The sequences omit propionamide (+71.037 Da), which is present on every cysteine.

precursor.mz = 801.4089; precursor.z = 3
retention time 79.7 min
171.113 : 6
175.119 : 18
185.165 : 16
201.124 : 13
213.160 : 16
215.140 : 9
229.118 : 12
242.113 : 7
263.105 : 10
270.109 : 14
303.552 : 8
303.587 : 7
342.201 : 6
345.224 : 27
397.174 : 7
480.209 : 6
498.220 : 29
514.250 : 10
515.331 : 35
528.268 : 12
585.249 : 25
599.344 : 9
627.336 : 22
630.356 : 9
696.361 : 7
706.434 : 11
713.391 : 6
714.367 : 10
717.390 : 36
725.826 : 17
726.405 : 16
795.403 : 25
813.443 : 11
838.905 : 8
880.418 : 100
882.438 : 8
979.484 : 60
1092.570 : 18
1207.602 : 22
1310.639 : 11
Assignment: LVEEGVVSPGDLDLVM(+31.99)SDGLGLR, fairly confident
Error: +0.1 ppm; Matched intensity: 81%; Backbone bonds with an ion: 15 of 22; From protein: Lambda-crystallin homolog (CRYL1, Q8SPX7); Organism: Bos taurus
Peak labels:
  171.113 internal GL
  175.119 y1
  185.165 a2
  201.124 internal VE-CO
  213.160 b2
  229.118 internal VE
  242.113 internal SPG
  263.105 internal VM(+31.99)
  270.109 internal PGD
  342.201 b3
  345.224 y3
  498.220 internal PGDLD
  515.331 y5
  528.268 b5
  599.344 a6
  627.336 b6
  630.356 y6
  717.390 y7
  726.405 b7
  795.403 y15^2
  813.443 b8
  838.905 y16^2
  880.418 y8
  979.484 y9
  1092.570 y10
  1207.602 y11
  1310.639 b13

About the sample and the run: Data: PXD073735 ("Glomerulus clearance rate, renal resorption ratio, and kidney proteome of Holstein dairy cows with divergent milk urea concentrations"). Sample organism: Bos taurus. enzyme=trypsin. For these measurements the instrument was Q Exactive HF.